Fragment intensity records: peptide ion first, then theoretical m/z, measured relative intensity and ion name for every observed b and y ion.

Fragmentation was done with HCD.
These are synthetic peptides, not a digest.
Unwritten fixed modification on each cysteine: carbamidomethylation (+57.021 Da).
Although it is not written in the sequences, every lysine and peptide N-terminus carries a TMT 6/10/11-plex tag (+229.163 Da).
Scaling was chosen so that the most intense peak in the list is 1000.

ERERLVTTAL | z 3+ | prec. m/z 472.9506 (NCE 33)
132.102 = 1000 <y(1)>
203.139 = 412 <y(2)>
400.732 = 118 <b(4)^2>
506.809 = 59 <b(6)^2>
557.333 = 118 <b(7)^2>
607.856 = 882 <b(8)^2>
643.375 = 941 <b(9)^2>

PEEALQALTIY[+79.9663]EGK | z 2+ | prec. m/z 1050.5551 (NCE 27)
376.276 = 610 <y(1)>
433.297 = 620 <y(2)>
456.266 = 360 <b(2)>
562.340 = 250 <y(3)>
585.308 = 510 <b(3)>
656.345 = 440 <b(4)>
769.429 = 650 <b(5)>
805.369 = 670 <y(4)>
897.488 = 610 <b(6)>
918.453 = 290 <y(5)>
968.525 = 620 <b(7)>
1019.501 = 1000 <y(6)>
1081.609 = 700 <b(8)>
1132.585 = 330 <y(7)>
1182.657 = 200 <b(9)>
1203.622 = 430 <y(8)>
1444.765 = 190 <y(10)>
1515.802 = 190 <y(11)>

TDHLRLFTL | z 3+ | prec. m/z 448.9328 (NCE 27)
132.102 = 420 <y(1)>
233.150 = 210 <y(2)>
292.156 = 160 <b(3)^2>
348.698 = 20 <b(4)^2>
426.748 = 210 <b(5)^2>
446.245 = 300 <b(2)>
450.277 = 50 <y(7)^2>
483.290 = 210 <b(6)^2>
556.824 = 1000 <b(7)^2>
583.304 = 80 <b(3)>
607.348 = 900 <b(8)^2>
649.403 = 90 <y(5)>
762.487 = 80 <y(6)>

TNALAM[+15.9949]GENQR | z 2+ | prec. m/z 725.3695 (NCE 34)
175.119 = 640 <y(1)>
303.178 = 150 <y(2)>
331.218 = 690 <b(1)>
417.220 = 680 <y(3)>
445.261 = 450 <b(2)>
516.298 = 760 <b(3)>
546.263 = 40 <y(4)>
603.284 = 360 <y(5)>
629.382 = 990 <b(4)>
700.419 = 1000 <b(5)>
750.320 = 110 <y(6)>
821.357 = 190 <y(7)>
847.455 = 220 <b(6)>
904.476 = 60 <b(7)>
934.441 = 120 <y(8)>
1005.478 = 90 <y(9)>
1033.519 = 170 <b(8)>
1119.521 = 140 <y(10)>
1147.562 = 70 <b(9)>
1275.620 = 60 <b(10)>